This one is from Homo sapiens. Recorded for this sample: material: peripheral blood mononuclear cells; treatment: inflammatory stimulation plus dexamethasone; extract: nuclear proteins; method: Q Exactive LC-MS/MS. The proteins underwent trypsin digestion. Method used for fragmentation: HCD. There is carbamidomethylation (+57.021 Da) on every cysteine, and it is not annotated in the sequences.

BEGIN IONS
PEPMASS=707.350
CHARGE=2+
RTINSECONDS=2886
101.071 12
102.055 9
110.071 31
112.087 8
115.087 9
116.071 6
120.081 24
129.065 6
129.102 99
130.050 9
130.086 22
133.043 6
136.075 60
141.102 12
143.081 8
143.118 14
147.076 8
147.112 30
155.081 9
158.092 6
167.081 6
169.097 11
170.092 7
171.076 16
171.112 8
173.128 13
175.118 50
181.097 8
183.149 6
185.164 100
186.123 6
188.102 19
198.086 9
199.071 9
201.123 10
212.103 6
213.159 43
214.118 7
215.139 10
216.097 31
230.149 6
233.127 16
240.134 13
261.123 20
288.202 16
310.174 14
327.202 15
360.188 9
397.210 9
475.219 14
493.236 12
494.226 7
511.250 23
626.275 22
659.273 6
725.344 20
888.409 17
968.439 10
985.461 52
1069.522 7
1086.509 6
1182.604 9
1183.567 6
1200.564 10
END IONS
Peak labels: 147.11 [y1 +K], 310.17 [y2 +Y], 397.21 [y3 +S], 511.25 [y4 +N], 626.28 [y5 +D], 725.34 [y6 +V], 888.41 [y7 +Y], 985.46 [y8 +P], 493.24 [y8++], 1086.51 [y9 +T], 213.16 [b2 +LV], 327.20 [b3 +N], 129.10 [y1-H2O], 130.09 [y1-NH3], 494.23 [y4-NH3], 968.44 [y8-NH3], 185.16 [a2], 186.12 [internal-VN-CO], 188.10 [internal-NT-CO], 198.09 [internal-NT-H2O], 214.12 [internal-VN], 216.10 [internal-NT], 233.13 [internal-PY-CO], 261.12 [internal-PY], 360.19 [internal-PYV], 475.22 [internal-PYVD], 136.08 [immonium Y]
Assignment: LVNTPYVDNSYK picked at isotope +1 - 65%; LVN(deam)TPYVDNSYK - 25%
From protein: Serine beta-lactamase-like protein LACTB, mitochondrial (LACTB, P83111) | Protein's organism: Homo sapiens | Neutral mass: 1412.685 Da (M+1 peak)